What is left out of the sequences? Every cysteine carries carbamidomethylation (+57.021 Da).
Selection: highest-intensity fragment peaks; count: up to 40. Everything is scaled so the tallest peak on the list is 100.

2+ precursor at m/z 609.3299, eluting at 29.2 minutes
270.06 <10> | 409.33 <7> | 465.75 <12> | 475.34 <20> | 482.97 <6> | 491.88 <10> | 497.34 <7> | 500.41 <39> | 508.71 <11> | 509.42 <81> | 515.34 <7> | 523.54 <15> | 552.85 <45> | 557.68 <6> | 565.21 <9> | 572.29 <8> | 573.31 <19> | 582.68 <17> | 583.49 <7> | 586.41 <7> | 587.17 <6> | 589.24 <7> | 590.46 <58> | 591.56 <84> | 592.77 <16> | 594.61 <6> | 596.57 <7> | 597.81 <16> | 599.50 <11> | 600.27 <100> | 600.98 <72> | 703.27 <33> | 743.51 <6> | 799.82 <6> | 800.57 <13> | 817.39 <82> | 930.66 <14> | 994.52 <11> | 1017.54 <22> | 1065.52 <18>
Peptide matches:
1. LSSLNLDNHAK(+6.02): 99%
Modifications: a heavy SILAC label on K11
Molecular formula: C45[13C]6H86N16O18
Mass error: -4.5 ppm
Explained intensity: 60%
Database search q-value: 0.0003
Protein's organism: Mus musculus
Order not fixed by the main ion series: N8-H9
Peak assignments:
270.06 <10> b3-H2O | 409.33 <7> y7++ | 465.75 <12> y8++ | 475.34 <20> y4 | 482.97 <6> ? | 491.88 <10> ? | 497.34 <7> b5-H2O | 500.41 <39> ? | 508.71 <11> ? | 509.42 <81> y9++ | 515.34 <7> b5 | 523.54 <15> ? | 552.85 <45> y10++ | 557.68 <6> ? | 565.21 <9> ? | 572.29 <8> y5-H2O | 573.31 <19> y5-NH3 | 582.68 <17> ? | 583.49 <7> ? | 586.41 <7> ? | 587.17 <6> ? | 589.24 <7> ? | 590.46 <58> y5 | 591.56 <84> ? | 592.77 <16> ? | 594.61 <6> ? | 596.57 <7> ? | 597.81 <16> ? | 599.50 <11> ? | 600.27 <100> prec-H2O++ | 600.98 <72> ? | 703.27 <33> y6 | 743.51 <6> b7 | 799.82 <6> ? | 800.57 <13> ? | 817.39 <82> y7 | 930.66 <14> y8 | 994.52 <11> b9 | 1017.54 <22> y9 | 1065.52 <18> b10

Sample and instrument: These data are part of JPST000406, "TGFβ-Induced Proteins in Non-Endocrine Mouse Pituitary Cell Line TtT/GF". Source organism: Mus musculus. Sample conditions: strain: TtT/GF; material: cultured cells; silac mix: vehicle (light) and TGFβ (heavy); fraction: fraction 16. The digest was prepared with trypsin. The spectra were recorded on LTQ Orbitrap. Low-resolution MS/MS; allow 0.5 m/z on fragment masses.